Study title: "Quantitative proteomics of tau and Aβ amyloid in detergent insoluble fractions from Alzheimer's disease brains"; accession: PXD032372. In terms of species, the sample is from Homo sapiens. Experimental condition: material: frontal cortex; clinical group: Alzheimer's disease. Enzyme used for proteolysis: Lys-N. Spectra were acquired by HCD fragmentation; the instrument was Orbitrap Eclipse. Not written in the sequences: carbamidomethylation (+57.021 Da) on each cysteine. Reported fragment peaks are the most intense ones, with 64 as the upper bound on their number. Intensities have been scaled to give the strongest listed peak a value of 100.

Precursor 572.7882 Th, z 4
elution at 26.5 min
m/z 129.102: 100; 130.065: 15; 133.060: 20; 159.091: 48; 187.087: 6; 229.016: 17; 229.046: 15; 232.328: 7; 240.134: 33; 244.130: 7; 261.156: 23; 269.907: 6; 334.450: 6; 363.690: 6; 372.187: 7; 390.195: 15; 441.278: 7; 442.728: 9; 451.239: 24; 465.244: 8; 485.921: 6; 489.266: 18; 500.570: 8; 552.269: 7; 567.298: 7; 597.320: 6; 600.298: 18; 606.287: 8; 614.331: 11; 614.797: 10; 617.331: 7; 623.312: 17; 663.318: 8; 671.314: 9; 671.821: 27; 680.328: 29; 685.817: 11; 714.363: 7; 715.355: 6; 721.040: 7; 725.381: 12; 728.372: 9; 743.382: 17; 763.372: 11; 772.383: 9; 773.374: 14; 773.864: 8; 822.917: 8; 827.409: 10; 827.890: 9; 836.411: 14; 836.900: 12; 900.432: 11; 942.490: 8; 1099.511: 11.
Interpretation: KKDLEEWNQRQSEQVEKN [0.99]
Modifications: none
Calculated monoisotopic mass: 2287.1193 Da
Precursor error: +1.9 ppm
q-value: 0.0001
Protein's organism: Homo sapiens
Neutral mass: 2287.124 Da
Residues the ladder does not order: D3-E6, Q9-Q11, S12-E13
Assignments:
m/z 129.102: 100 <b2²⁺>; 130.065: 15 <?>; 133.060: 20 <y1>; 159.091: 48 <W immonium>; 187.087: 6 <y3-NH3²⁺>; 229.016: 17 <?>; 229.046: 15 <?>; 232.328: 7 <?>; 240.134: 33 <?>; 244.130: 7 <y2-NH3>; 261.156: 23 <y2>; 269.907: 6 <?>; 334.450: 6 <?>; 363.690: 6 <b6-NH3²⁺>; 372.187: 7 <y3-H2O>; 390.195: 15 <y3>; 441.278: 7 <?>; 442.728: 9 <?>; 451.239: 24 <?>; 465.244: 8 <b7²⁺>; 485.921: 6 <b11³⁺>; 489.266: 18 <y4>; 500.570: 8 <?>; 552.269: 7 <?>; 567.298: 7 <?>; 597.320: 6 <b5-NH3>; 600.298: 18 <y5-NH3>; 606.287: 8 <?>; 614.331: 11 <?>; 614.797: 10 <y10-NH3²⁺>; 617.331: 7 <y5>; 623.312: 17 <y10²⁺>; 663.318: 8 <?>; 671.314: 9 <?>; 671.821: 27 <y11-NH3²⁺>; 680.328: 29 <y11²⁺>; 685.817: 11 <?>; 714.363: 7 <?>; 715.355: 6 <?>; 721.040: 7 <?>; 725.381: 12 <b6-H2O>; 728.372: 9 <b11²⁺>; 743.382: 17 <b6>; 763.372: 11 <b12-NH3²⁺>; 772.383: 9 <?>; 773.374: 14 <y12²⁺>; 773.864: 8 <?>; 822.917: 8 <?>; 827.409: 10 <b13-H2O²⁺>; 827.890: 9 <b13-NH3²⁺>; 836.411: 14 <b13²⁺>; 836.900: 12 <?>; 900.432: 11 <b14²⁺>; 942.490: 8 <?>; 1099.511: 11 <?>.